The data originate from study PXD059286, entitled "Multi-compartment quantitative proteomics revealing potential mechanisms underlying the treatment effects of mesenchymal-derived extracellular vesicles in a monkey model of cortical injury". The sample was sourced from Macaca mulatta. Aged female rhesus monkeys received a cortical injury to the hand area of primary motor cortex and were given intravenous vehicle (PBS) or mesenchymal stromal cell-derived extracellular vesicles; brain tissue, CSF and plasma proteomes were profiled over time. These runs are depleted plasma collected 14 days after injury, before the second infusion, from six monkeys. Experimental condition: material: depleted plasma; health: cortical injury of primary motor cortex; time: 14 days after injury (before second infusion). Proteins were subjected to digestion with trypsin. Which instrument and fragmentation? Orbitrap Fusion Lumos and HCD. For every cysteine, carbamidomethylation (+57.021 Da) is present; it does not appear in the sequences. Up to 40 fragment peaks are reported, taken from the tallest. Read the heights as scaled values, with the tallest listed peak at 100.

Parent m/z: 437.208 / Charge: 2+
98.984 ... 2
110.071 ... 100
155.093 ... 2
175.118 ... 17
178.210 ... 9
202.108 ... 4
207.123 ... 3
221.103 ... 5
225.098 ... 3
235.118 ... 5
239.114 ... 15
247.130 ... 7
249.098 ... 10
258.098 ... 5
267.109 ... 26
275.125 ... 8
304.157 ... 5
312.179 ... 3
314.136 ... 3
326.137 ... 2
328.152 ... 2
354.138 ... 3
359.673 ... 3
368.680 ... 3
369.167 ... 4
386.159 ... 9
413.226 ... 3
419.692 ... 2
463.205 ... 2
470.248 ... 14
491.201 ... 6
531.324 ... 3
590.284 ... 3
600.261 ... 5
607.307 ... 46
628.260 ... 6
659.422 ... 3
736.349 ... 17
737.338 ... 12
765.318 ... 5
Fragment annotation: y1 +R (175.12) | y2 +H (312.18) | y3 +T (413.23) | y4 +G (470.25) | y5 +H (607.31) | y5^2 (304.16) | y6 +E (736.35) | y6^2 (368.68) | b2 +HE (267.11) | y5-NH3 (590.28) | y6-H2O^2 (359.67) | b2-H2O (249.10) | b3-H2O (386.16) | a2 (239.11) | immonium H (110.07)
Matches:
* HEHGTHR - high
Molecular formula: C35H52N16O11
Calculated monoisotopic mass: 872.4001 Da
Matched intensity: 70%
Backbone bonds with an ion: 6 of 6
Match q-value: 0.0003
Measured neutral mass: 872.401 Da
Termini: one end was not made by the enzyme